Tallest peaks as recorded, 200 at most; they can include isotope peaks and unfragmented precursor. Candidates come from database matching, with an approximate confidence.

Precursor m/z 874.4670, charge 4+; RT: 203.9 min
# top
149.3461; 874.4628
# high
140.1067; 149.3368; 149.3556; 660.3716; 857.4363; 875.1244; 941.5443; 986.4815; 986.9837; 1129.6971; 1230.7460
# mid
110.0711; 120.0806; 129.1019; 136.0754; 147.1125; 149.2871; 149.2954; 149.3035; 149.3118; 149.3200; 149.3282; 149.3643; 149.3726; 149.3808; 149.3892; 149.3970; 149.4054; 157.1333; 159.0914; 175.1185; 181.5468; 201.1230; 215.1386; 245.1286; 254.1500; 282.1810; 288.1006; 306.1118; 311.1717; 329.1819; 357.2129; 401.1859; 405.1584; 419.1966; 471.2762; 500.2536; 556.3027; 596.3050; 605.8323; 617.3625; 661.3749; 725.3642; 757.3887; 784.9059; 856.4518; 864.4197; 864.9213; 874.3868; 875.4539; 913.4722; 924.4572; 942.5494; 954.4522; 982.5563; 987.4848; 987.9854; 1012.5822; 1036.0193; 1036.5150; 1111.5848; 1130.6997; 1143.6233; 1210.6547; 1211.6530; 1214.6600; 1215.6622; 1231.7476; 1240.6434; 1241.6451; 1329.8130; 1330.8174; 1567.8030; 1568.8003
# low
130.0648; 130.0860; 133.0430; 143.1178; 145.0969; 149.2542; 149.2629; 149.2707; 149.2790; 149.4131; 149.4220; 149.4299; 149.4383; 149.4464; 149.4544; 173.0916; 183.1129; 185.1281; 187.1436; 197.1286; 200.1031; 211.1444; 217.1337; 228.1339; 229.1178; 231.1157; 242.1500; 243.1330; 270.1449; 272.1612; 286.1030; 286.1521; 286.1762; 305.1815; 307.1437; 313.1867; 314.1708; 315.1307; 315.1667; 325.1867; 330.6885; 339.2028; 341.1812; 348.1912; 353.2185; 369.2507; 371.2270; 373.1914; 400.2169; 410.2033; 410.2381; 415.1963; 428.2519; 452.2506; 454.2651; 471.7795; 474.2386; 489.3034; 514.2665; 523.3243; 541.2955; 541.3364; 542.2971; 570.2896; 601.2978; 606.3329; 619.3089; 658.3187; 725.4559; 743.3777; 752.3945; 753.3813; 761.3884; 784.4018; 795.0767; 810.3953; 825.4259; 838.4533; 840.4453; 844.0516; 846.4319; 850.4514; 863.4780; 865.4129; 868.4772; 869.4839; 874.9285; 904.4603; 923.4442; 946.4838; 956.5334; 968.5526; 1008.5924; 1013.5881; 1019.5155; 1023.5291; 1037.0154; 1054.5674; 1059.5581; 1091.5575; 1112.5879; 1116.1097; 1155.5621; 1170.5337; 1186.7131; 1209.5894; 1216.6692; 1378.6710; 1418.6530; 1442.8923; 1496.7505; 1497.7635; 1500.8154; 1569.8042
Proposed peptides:
1. GSK[+56.0262]LFNHLSAVSESIQALGWVAMAPK[+56.0262]PGPYVK: low, 40%
Fragment annotation:
110.0711: H immonium
120.0806: F immonium
129.1019: y1-18
130.0860: y1-17
136.0754: Y immonium
147.1125: y1
159.0914: W immonium
242.1500: internal ALG
254.1500: internal LSA-18
272.1612: internal LSA
311.1717: b3-18
313.1867: internal IQA
329.1819: b3
330.6885: y6^2
339.2028: internal K[+56.0262]PG
353.2185: internal APK[+56.0262]
371.2270: internal LSAV
373.1914: internal VAMA
400.2169: internal SIQA
415.1963: internal PGPY
471.2762: y8^2
471.7795: y8^2 iso1
514.2665: internal PGPYV
556.3027: b10^2
605.8323: b11^2
606.3329: b11^2 iso1
660.3716: y6
661.3749: y6 iso1
757.3887: b14^2
838.4533: y30^4
874.4628: parent^4
913.4722: b17^2
941.5443: y8
942.5494: y8 iso1
1012.5822: y9
1013.5881: y9 iso1
1023.5291: b9-17
1111.5848: b10
1112.5879: b10 iso1
1143.6233: y10
1210.6547: b11
1211.6530: b11 iso1
1214.6600: y11
1215.6622: y11 iso1
1216.6692: y11 iso2
1496.7505: b14-17
1497.7635: b14-17 iso1

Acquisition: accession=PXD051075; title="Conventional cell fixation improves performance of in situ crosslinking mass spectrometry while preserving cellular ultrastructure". Organisms in this study: Escherichia coli and Homo sapiens. Conditions of this sample: strain: A549; material: cells; treatment: no fixation; dose: 1 mM labeling reagent; time: 30 min labeling; medium: Ham's F-12K with 10% FBS. Digestion: trypsin. Recorded with HCD fragmentation (instrument: Orbitrap Eclipse).